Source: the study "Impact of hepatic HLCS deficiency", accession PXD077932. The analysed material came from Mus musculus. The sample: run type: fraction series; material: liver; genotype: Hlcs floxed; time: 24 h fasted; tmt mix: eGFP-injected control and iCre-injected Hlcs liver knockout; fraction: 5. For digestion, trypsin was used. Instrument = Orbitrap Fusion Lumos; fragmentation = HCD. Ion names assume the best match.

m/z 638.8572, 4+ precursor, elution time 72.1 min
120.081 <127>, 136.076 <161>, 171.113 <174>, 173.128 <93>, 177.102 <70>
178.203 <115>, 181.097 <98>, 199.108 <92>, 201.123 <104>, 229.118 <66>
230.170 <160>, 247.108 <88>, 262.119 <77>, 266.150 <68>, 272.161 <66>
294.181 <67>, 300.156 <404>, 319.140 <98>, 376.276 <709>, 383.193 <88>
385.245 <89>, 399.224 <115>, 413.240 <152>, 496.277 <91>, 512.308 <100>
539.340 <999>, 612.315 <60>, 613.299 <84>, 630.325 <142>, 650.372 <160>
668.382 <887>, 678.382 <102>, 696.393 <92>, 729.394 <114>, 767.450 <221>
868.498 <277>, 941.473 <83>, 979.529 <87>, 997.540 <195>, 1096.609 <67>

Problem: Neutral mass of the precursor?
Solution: M = (m/z − 1.00728) × 4 = 2551.400 Da.

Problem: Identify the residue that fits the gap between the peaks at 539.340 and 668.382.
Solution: Gap 129.042: glutamate (E), residue mass 129.043.

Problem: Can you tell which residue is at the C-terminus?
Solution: That is lysine (K).

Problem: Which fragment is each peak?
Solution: 120.08 immonium F | 136.08 immonium Y | 171.11 b2 | 173.13 VT-CO internal | 181.10 PT-H2O internal | 199.11 PT internal | 201.12 VT internal | 229.12 VE internal | 230.17 cleaved tag | 262.12 FN internal | 272.16 a3 | 300.16 b3 | 319.14 GFN internal | 376.28 y1 | 385.25 a4 | 399.22 GEIV internal | 413.24 b4 | 512.31 b5 | 539.34 y2 | 630.33 PTIGFN internal | 650.37 y3-H2O | 668.38 y3 | 696.39 b7-H2O | 767.45 y4 | 868.50 y5 | 979.53 y6-H2O | 997.54 y6 | 1096.61 y7

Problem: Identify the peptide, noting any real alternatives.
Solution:
1. LGEIVTTIPTIGFNVETVEYK(tmt): high

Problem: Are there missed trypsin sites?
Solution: No missed cleavages.

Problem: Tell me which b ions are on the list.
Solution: b2, b3, b4 and b5.